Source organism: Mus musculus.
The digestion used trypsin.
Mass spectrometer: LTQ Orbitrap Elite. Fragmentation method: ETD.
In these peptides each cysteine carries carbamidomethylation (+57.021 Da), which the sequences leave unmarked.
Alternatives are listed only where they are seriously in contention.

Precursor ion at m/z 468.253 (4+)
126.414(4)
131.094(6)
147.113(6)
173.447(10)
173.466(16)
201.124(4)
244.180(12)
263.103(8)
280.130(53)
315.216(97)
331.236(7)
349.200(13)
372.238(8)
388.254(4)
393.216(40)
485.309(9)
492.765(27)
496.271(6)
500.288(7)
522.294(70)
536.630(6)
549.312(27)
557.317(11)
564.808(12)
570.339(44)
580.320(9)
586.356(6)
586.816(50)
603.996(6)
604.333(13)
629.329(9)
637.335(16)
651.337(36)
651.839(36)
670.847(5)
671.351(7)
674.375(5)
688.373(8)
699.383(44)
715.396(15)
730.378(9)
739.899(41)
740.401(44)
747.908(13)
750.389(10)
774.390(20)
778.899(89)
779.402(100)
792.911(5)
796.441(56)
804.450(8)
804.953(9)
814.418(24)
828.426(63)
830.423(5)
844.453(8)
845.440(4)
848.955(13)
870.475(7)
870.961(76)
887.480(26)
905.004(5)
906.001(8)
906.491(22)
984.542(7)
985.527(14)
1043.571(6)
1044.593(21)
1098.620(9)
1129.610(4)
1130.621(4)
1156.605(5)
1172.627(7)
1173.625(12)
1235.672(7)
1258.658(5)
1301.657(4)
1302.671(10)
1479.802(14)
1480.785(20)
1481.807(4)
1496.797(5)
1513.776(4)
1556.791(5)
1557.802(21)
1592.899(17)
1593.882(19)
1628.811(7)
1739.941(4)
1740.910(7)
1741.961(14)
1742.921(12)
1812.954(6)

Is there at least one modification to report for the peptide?
No, there is none to report.

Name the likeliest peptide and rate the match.
DFLFPHLREETPGALK
Probability: 99%
Alternative assignments: none

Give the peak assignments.
147.113 is y1 | 331.236 is y3 | 388.254 is y4 | 485.309 is y5 | 586.356 is y6 | 715.396 is y7 | 131.094 is z1 | 244.180 is z2 | 315.216 is z3 | 372.238 is z4 | 570.339 is z6 | 699.383 is z7 | 828.426 is z8 | 492.765 is z9^2 | 549.312 is z10^2 | 739.899 is z13^2 | 796.441 is z14^2 | 580.320 is z15^3 | 280.130 is c2 | 393.216 is c3 | 637.335 is c5 | 774.390 is c6 | 887.480 is c7 | 522.294 is c8^2 | 1172.627 is c9 | 586.816 is c9^2 | 1301.657 is c10 | 651.337 is c10^2 | 750.389 is c12^2 | 1556.791 is c13 | 778.899 is c13^2 | 814.418 is c14^2 | 1740.910 is c15 | 870.961 is c15^2 | 1098.620 is z10+H | 1235.672 is z11+H | 1479.802 is z13+H | 651.839 is c10^2 iso1 | 740.401 is z13^2 iso1 | 779.402 is c13^2 iso1

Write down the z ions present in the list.
z1, z2, z3, z4, z6, z7, z8, z9, z10, z13, z14 and z15.